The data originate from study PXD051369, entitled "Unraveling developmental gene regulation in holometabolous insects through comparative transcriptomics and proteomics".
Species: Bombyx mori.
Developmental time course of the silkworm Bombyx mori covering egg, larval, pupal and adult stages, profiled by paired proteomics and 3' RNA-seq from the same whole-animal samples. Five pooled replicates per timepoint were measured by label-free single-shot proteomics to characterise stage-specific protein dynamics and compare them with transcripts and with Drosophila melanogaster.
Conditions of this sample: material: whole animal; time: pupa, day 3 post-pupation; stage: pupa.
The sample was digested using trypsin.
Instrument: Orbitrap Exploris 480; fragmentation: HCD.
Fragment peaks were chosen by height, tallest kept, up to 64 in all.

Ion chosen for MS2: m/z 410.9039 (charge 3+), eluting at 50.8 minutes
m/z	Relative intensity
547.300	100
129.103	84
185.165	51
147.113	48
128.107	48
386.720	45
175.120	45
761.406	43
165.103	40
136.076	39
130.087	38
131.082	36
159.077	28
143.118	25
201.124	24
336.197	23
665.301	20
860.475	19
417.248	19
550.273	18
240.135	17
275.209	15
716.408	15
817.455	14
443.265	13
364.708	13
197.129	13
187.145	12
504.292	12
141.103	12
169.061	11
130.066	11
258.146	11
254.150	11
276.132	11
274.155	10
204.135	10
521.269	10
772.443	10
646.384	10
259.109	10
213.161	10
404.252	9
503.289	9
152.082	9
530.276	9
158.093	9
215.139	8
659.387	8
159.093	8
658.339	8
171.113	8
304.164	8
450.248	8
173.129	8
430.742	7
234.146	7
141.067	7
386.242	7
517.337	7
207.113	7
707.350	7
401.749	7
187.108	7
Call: LVSAVN[Deamidated]EIEKK
How sure: near certain, 99%
Other candidates: -
Chemical formula: C54H95N13O19; Theoretical neutral mass: 1229.6867 Da; Precursor mass error: +2.6 ppm; Bond coverage: 8 of 10; Observed mass: 1229.690 Da
Fragment annotation: 129.103 y1-H2O, 130.087 y1-NH3, 147.113 y1, 185.165 a2, 213.161 b2, 240.135 int. VSA-H2O, 258.146 int. VSA, 275.209 y2, 386.242 y3-H2O, 404.252 y3, 430.742 y7++, 517.337 y4, 646.384 y5, 761.406 y6, 860.475 y7